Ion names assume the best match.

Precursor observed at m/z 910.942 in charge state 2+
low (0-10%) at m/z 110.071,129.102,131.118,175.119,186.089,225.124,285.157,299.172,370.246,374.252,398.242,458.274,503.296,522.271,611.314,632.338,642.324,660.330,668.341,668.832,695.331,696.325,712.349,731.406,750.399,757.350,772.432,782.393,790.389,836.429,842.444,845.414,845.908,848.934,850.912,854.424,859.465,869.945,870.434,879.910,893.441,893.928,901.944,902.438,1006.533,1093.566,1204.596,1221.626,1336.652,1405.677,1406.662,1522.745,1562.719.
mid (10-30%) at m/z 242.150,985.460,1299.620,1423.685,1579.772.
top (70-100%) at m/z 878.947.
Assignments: 175.119 y1, 522.271 y4, 836.429 y7, 668.341 y11++, 782.393 y13++, 642.324 b6, 757.350 b7, 870.434 b8, 985.460 b9, 1299.620 b12, 458.274 y4-CH4SO, 772.432 y7-CH4SO, 750.399 y13-CH4SO++, 842.444 a8, 878.947 precursor-CH4SO++, 901.944 precursor-H2O++, 902.438 precursor-NH3++
Rank 1: AGEVERDLDKADSM[Oxidation]IR (confidence 99%)
PTMs: oxidation on M14
Formula: C73H125N23O29S
Bonds covered: 8 of 15
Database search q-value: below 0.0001
Species: Homo sapiens
Precursor neutral mass: 1819.869 Da
Residues whose order the peaks leave open: A1-E3, V4-E5, K10-D12, S13-I15

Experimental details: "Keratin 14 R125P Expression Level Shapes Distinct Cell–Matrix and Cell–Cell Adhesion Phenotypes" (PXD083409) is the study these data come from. The material is from Homo sapiens. Sample details: material: integrin adhesion complexes from keratinocytes; time: 72 h culture; extract: DTBP-crosslinked integrin adhesion complex isolation, in-gel trypsin digestion. The proteins underwent trypsin digestion. For these measurements the instrument was Q Exactive HF.